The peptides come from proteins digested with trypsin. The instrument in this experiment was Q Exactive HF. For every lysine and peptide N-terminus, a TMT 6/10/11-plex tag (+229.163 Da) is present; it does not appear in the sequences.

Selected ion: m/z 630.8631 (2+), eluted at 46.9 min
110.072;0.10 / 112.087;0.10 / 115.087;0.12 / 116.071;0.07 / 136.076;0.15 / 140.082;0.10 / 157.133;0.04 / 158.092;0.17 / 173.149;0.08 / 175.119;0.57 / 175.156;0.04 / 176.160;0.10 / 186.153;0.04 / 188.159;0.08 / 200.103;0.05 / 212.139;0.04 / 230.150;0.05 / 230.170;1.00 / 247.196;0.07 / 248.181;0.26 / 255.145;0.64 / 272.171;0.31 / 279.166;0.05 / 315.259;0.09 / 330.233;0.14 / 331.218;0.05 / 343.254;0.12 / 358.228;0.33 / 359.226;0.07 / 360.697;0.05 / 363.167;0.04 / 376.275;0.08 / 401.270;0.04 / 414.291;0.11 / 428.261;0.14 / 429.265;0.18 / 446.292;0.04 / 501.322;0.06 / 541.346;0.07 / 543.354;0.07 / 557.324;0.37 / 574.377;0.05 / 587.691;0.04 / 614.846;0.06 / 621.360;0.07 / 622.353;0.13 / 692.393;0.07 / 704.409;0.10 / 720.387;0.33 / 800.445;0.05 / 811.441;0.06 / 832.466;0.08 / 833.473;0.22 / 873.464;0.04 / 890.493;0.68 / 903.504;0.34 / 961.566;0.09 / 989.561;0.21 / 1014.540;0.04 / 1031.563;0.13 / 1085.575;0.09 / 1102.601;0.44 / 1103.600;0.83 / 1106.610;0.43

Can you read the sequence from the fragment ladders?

Precursor m/z 630.8631, charge 2+, neutral mass 1259.712 Da.

The y-ion series, read from the C-terminus, with a start of 19.018 (water plus a proton):
y1 175.119: +156.101 = R
y2 272.171: +97.052 = P
y? 428.261: +156.090 = a mass that would fit R, or G + V
y? 541.346: +113.085 = L/I
y? 704.409: +163.063 = Y
y? 832.466: +128.057 = Q
y? 903.504: +71.038 = A
End of the y ladder to MH+: 357.21 = Q with the terminal +229.16

b ladder, starting at 1.007 for a proton, read from the N-terminus:
b1 358.228: +357.221 = Q with the terminal +229.16
b2 429.265: +71.037 = A
b3 557.324: +128.059 = Q
b4 720.387: +163.063 = Y
b5 833.473: +113.086 = L/I
b6 890.493: +57.020 = G
b7 989.561: +99.068 = V
Between the last b ion and the whole peptide (MH+ - H2O): 253.15 = a mass that would fit P + R

Spectrum assigned to QAQYLGVPR (calc. 1259.719 Da). These steps cannot tell L from I.

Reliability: 99%
Matched peaks:
imm R-NH3	112.087
imm Y	136.076
y1-NH3	158.092
y1	175.119
internal-AQ	200.103
cleaved tag	230.170
y2-NH3	255.145
y2	272.171
a1	330.233
b1	358.228
internal-AQY	363.167
a2	401.270
y4	428.261
b2	429.265
y5	541.346
b3	557.324
parent-NH3 2+	622.353
a4	692.393
y6	704.409
b4	720.387
y7	832.466
b5	833.473
b6-NH3	873.464
b6	890.493
y8	903.504
a7	961.566
b7	989.561